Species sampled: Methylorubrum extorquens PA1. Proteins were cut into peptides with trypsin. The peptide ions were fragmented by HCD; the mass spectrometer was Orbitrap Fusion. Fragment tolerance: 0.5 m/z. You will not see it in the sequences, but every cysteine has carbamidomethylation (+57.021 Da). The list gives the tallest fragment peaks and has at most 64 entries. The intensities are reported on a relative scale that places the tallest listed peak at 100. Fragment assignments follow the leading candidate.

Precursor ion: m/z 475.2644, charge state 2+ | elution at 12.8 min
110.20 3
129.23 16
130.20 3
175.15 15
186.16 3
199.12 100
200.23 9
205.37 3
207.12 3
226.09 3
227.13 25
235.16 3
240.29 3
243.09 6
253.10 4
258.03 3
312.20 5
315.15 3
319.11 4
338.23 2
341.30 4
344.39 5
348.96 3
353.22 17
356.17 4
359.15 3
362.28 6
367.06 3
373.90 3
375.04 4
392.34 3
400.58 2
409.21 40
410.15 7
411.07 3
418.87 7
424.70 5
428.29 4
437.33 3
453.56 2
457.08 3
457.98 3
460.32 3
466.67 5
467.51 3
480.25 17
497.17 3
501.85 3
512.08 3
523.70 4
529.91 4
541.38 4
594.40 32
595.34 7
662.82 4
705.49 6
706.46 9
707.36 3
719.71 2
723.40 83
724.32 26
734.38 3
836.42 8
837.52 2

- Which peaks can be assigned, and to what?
  y1 +R (175.15), y2 +H (312.20), y3 +P (409.21), y4 +A (480.25), y5 +N (594.40), y6 +E (723.40), y7 +I (836.42), b2 +LI (227.13), b3 +E (356.17), b5 +NA (541.38), y6-H2O++ (353.22), b3-H2O (338.23), a2 (199.12), imm. H (110.20), y3 isotope (410.15), y5 isotope (595.34), y6 isotope (724.32), y7 isotope (837.52)

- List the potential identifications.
  LIENAPHR
How sure: confident
Could also be: none in contention

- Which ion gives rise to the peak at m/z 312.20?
  At m/z 312.20: y2, corresponding to the last 2 residues (HR), charge 1+.